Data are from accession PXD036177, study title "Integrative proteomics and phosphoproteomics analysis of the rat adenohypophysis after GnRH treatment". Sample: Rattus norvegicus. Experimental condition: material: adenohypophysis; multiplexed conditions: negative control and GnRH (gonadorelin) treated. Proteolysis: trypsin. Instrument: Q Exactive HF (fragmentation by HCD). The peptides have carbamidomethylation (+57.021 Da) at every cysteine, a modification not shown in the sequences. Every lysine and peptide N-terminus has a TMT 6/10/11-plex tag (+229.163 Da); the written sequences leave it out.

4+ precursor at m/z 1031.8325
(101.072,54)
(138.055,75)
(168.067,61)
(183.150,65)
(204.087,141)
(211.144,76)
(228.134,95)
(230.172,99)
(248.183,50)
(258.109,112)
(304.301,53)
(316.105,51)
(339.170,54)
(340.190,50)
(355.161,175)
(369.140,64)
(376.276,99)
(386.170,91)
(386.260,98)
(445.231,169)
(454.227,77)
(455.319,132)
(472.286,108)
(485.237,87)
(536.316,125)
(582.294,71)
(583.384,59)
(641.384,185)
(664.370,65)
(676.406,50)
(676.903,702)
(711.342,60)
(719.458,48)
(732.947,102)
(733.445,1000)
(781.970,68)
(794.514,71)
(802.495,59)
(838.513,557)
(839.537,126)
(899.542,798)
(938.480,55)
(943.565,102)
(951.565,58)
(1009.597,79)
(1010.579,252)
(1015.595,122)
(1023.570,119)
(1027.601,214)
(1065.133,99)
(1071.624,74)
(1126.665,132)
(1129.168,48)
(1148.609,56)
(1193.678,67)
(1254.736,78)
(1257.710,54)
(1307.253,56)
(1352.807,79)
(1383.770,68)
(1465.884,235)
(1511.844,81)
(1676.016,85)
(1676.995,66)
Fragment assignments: 445.231 [y4] | 802.495 [y5 +K] | 899.542 [y6 +P] | 1027.601 [y7 +Q] | 1126.665 [y8 +V] | 1254.736 [y9 +Q] | 1383.770 [y10 +E] | 1511.844 [y11 +Q] | 943.565 [b5] | 472.286 [b5++] | 1071.624 [b6 +Q] | 536.316 [b6++] | 641.384 [b8++ +PL] | 1352.807 [b9 +A] | 676.903 [b9++] | 1465.884 [b10 +L] | 733.445 [b10++] | 781.970 [b11++ +P] | 1676.016 [b12 +L] | 838.513 [b12++] | 951.565 [b14++ +PE] | 1015.595 [b15++ +Q] | 1065.133 [b16++ +V] | 1129.168 [b17++ +Q] | 1193.678 [b18++ +E] | 1257.710 [b19++ +Q] | 1307.253 [b20++ +V] | 1009.597 [y7-H2O] | 1010.579 [y7-NH3] | 183.150 [int. PL-CO] | 211.144 [int. PL] | 228.134 [int. QV] | 258.109 [int. EQ] | 340.190 [int. LPE] | 355.161 [int. PEQ] | 386.170 [int. QEQ] | 455.319 [int. PK] | 485.237 [int. EQVQ] | 582.294 [int. PEQVQ] | 664.370 [int. PLPEQV] | 101.072 [imm Q] | 230.172 [whole tag]
Match: KGSPDQPLALPLPEQVQEQVQEQVQPKPLES
Probability: 99%
Could also be: none
Mods: only the fixed ones
Explained intensity: 81%
Bond coverage: 21 of 30
Taxon: Rattus norvegicus
Precursor neutral mass: 4123.301 Da
Residues the ladder does not order: K1-D5, P7-L8, P13-E14, P28-S31